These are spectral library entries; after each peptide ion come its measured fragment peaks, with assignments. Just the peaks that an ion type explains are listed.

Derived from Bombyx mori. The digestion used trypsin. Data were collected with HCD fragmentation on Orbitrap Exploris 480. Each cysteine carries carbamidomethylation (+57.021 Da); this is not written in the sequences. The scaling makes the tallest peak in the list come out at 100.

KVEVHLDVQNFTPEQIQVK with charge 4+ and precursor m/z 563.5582
199.108/11 "TP internal"
201.123/7 "VE-CO internal"
227.104/15 "PE internal"
228.134/7 "VQ internal"
229.118/8 "VE internal"
242.151/9 "QI internal"
243.109/8 "QN internal"
246.182/6 "y2+"
249.125/5 "FT internal"
355.162/32 "PEQ internal"
356.231/6 "y3-H2O+"
357.214/11 "b3+"
366.178/7 "EVH internal"
374.240/11 "y3+"
402.720/10 "b7-NH3++"
411.229/28 "b7++"
421.243/31 "y7++"
460.764/14 "b8++"
465.249/6 "VEVH internal"
468.247/14 "PEQI internal"
469.280/13 "QIQV internal"
487.328/9 "y4+"
516.282/9 "b9-NH3++"
524.794/37 "b9++"
573.305/15 "b10-NH3++"
581.816/35 "b10++"
593.343/10 "b5+"
596.303/18 "PEQIQ internal"
598.360/6 "y5-NH3+"
615.384/17 "y5+"
655.347/5 "b11++"
695.371/12 "PEQIQV internal"
706.433/6 "b6+"
744.428/11 "y6+"
821.446/13 "b7+"
841.480/100 "y7+"
920.519/17 "b8+"
942.530/5 "y8+"
1048.576/8 "b9+"
1162.618/6 "b10+"
Estimated probability: 0.99

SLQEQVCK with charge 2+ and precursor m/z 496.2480
129.102/21 "y1-H2O+"
130.086/10 "y1-NH3+"
133.043/3 "immonium C(cam)"
147.113/20 "y1+"
173.129/100 "a2+"
201.123/19 "b2+"
258.109/5 "QE internal"
307.143/22 "y2+"
386.169/6 "QEQ internal"
387.186/11 "y6-H2O++"
396.190/19 "y6++"
406.213/10 "y3+"
517.245/6 "y4-NH3+"
534.273/6 "y4+"
663.313/13 "y5+"
773.366/6 "y6-H2O+"
774.348/16 "y6-NH3+"
791.373/25 "y6+"
Estimated probability: 0.99

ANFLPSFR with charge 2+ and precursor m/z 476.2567
112.087/2 "immonium R-NH3"
120.081/33 "immonium F"
158.093/7 "a2+"
169.061/16 "b2-NH3+"
175.119/12 "y1+"
185.092/2 "PS internal"
186.088/64 "b2+"
233.165/8 "FL-CO internal"
234.124/3 "NF-CO internal"
253.640/7 "y4++"
261.159/2 "FL internal"
262.119/3 "NF internal"
305.162/7 "a3+"
316.129/4 "b3-NH3+"
322.187/3 "y2+"
333.156/21 "b3+"
392.193/3 "y3-NH3+"
409.221/5 "y3+"
488.262/4 "y4-H2O+"
489.247/12 "y4-NH3+"
506.273/100 "y4+"
619.358/22 "y5+"
766.426/27 "y6+"
Estimated probability: 0.99

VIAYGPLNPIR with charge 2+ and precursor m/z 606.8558
136.076/100 "immonium Y"
175.119/12 "y1+"
185.165/62 "a2+"
213.160/39 "b2+"
284.197/16 "b3+"
368.231/5 "y3-NH3+"
385.256/8 "y3+"
499.297/5 "y4+"
709.436/18 "y6+"
766.458/40 "y7+"
929.522/27 "y8+"
1000.561/50 "y9+"
Estimated probability: 0.90